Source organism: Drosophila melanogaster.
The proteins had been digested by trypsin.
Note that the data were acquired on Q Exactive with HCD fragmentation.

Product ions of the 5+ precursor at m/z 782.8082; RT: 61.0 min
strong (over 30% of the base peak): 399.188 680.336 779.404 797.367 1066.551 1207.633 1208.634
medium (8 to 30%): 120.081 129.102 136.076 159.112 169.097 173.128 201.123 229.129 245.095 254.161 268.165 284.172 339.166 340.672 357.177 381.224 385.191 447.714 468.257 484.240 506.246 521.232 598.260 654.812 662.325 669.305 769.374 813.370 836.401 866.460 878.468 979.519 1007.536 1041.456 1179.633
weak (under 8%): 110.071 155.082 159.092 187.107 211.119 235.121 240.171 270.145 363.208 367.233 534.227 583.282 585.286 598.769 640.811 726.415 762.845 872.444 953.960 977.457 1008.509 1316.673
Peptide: RPHDYQPM[Oxidation]PGITDTPAIKPAVVSSGVISTVVPDSPHK
Confidence: almost certain
Precursor mass error: -1.2 ppm
From protein: Splicing factor U2AF 50 kDa subunit (U2af50, Q24562)
Residues: 172-208
Observed mass: 3909.005 Da
Identified fragments: 284.172 (y2), 381.224 (y3), 468.257 (y4), 583.282 (y5), 680.336 (y6), 340.672 (y6 2+), 779.404 (y7), 878.468 (y8), 979.519 (y9), 1066.551 (y10), 1179.633 (y11), 254.161 (b2), 506.246 (b4), 669.305 (b5), 797.367 (b6), 399.188 (b6 2+), 447.714 (b7 2+), 1041.456 (b8), 521.232 (b8 2+), 654.812 (b11 2+), 762.845 (b13 2+), 813.370 (b14 2+), 953.960 (b17 2+), 1316.673 (b25 2+), 129.102 (y1-H2O), 662.325 (y6-H2O), 187.107 (b3-H2O 2+), 977.457 (b8-CH4SO), 769.374 (a6), 155.082 (internal-PG), 169.097 (internal-PA), 173.128 (internal-IS-CO), 201.123 (internal-IS), 245.095 (internal-PM[Oxidation]), 268.165 (internal-PGI), 270.145 (internal-TPA), 367.233 (internal-PAVV), 484.240 (internal-PGITD), 534.227 (internal-PDSPH), 585.286 (internal-PGITDT), 110.071 (imm(H)), 136.076 (imm(Y))